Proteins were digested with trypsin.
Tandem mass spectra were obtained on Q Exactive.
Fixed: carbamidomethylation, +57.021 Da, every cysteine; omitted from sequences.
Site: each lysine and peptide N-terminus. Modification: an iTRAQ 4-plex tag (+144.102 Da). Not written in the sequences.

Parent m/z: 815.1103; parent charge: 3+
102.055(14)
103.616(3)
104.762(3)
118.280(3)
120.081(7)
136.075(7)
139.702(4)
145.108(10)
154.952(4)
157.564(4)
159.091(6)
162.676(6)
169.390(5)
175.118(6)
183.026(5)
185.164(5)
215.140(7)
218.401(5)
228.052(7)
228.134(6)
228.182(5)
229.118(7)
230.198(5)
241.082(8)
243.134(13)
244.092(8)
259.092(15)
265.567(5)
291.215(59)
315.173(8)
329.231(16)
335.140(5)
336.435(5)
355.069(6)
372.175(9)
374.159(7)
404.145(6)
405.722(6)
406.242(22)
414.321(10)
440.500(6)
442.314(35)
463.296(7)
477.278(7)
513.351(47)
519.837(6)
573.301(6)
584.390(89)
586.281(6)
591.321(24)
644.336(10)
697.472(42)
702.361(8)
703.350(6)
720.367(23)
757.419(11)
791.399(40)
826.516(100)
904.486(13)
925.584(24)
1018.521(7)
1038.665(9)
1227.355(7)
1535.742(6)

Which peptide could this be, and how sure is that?
IAIAALEVLEEENLAENADK (confidence 0.99)

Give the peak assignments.
Imm-E: 102.055
whole tag: 145.108
int. LE-CO: 215.140
int. NL: 228.134
int. EV: 229.118
a_1: 230.198
int. EE-H2O: 241.082
int. LE: 243.134
int. EN: 244.092
int. EE: 259.092
y_1: 291.215
b_2: 329.231
int. LEE: 372.175
y_2: 406.242
a_3: 414.321
b_3: 442.314
y_3: 477.278
b_4: 513.351
b_5: 584.390
y_4: 591.321
b_6: 697.472
y_5: 720.367
y_6: 791.399
b_7: 826.516
y_7: 904.486
b_8: 925.584
y_8: 1018.521
b_9: 1038.665